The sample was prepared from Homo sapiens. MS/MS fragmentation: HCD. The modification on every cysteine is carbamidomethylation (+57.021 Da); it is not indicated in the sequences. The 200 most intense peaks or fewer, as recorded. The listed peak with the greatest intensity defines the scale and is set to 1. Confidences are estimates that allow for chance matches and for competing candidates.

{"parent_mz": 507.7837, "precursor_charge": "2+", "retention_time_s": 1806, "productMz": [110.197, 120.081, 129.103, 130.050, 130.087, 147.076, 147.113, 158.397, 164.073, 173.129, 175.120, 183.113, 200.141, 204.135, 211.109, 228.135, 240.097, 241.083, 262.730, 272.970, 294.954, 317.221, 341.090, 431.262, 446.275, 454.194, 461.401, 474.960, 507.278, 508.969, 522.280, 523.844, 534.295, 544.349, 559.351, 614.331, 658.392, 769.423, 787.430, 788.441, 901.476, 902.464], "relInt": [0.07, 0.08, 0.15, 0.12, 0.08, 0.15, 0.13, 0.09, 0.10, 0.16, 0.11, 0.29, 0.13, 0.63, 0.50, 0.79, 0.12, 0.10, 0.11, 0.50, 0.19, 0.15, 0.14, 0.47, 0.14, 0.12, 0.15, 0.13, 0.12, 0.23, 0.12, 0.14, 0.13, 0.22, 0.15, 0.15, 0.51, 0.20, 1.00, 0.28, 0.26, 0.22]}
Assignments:
129.103 → y1-H2O
130.087 → y1-NH3
147.113 → y1
200.141 → a2
204.135 → y2
211.109 → b2-NH3
228.135 → b2
317.221 → y3
431.262 → y4
454.194 → b4-NH3
544.349 → y5
658.392 → y6
769.423 → y7-H2O
787.430 → y7
788.441 → y7 isotope
901.476 → y8
Top candidate: LNENINLGK (confidence 99%)
PTMs: none | Formula: C43H75N13O15 | Calculated monoisotopic mass: 1013.5506 Da | Share of listed intensity explained: 59% | Order not shown by the fragments: none